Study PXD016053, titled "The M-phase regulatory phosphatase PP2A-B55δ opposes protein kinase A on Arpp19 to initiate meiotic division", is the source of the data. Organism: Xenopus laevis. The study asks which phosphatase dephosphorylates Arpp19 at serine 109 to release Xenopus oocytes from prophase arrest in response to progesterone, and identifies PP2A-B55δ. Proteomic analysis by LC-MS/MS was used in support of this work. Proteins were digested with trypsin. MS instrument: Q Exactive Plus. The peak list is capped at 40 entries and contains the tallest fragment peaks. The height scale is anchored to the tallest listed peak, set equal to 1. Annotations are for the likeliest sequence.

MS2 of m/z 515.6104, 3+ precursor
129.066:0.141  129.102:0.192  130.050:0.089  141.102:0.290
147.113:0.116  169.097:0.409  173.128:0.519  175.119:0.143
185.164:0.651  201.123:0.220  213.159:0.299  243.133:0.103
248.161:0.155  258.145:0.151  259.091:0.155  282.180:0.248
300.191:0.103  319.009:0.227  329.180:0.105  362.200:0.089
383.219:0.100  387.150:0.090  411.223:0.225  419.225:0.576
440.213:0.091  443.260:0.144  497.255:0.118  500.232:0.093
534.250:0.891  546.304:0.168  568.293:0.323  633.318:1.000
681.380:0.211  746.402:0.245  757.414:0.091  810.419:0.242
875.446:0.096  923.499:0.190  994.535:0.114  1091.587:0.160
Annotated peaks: 147.11 is y1, 248.16 is y2, 362.20 is y3, 419.23 is y4, 534.25 is y5, 633.32 is y6, 746.40 is y7, 875.45 is y8, 213.16 is b2, 300.19 is b3, 129.10 is y1-H2O, 282.18 is b3-H2O, 185.16 is a2, 129.07 is internal-GA, 173.13 is internal-SI-CO, 201.12 is internal-SI, 243.13 is internal-EI, 258.15 is internal-SIG, 259.09 is internal-EE, 329.18 is internal-SIGA, 387.15 is internal-GAEE
Top candidate: LVSIGAEEIVDGNTK - high, 99%
Molecular formula: C66H113N17O25
Calculated monoisotopic mass: 1543.8094 Da
Precursor mass error: +0.0 ppm
Intensity explained: 64%
Bond coverage: 10 of 14
Observed mass: 1543.809 Da
Order taken from the database: L1-V2, I4-E7